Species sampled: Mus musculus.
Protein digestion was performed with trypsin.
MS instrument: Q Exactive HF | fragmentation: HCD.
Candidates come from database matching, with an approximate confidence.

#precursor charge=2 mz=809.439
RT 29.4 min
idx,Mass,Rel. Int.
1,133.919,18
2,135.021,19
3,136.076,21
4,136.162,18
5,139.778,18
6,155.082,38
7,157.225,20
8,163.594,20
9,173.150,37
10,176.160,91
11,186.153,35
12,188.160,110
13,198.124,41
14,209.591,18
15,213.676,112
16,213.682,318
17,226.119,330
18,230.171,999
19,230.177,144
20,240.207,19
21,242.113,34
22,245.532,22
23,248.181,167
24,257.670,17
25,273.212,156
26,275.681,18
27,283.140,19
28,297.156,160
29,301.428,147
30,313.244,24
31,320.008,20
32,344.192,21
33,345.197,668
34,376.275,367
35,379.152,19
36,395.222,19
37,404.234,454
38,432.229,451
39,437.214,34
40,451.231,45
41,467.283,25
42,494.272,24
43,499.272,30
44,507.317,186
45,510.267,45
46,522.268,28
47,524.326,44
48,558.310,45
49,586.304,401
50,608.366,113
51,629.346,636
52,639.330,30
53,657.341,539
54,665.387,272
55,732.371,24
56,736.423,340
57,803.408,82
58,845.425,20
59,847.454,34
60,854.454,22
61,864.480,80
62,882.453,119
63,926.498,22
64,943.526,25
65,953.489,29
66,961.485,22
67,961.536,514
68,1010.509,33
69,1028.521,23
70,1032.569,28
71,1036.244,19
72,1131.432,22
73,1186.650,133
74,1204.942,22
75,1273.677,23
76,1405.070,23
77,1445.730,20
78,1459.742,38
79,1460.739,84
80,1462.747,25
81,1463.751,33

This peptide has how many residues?
It contains 12 residues.

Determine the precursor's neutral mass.
Evaluating 2 × (m/z − 1.00728) gives 1616.863 Da.

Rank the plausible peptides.
(+229.16)-DSPGAPQAGTMK(+229.16)
Certainty: secure, 99%
Also possible: none found

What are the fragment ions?
376.275  y1
507.317  y2
608.366  y3
665.387  y4
736.423  y5
864.480  y6
961.536  y7
1032.569  y8
1186.650  y10
1273.677  y11
345.197  b1
432.229  b2
586.304  b4
657.341  b5
882.453  b7
953.489  b8
1010.509  b9
847.454  y6-NH3
943.526  y7-H2O
639.330  b5-H2O
404.234  a2
558.310  a4
629.346  a5
854.454  a7
155.082  int PG
198.124  int PQ-CO
226.119  int PQ
242.113  int SPG
297.156  int APQ
451.231  int PGAPQ
522.268  int PGAPQA
230.171  intact tag

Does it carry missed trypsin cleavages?
The peptide contains none.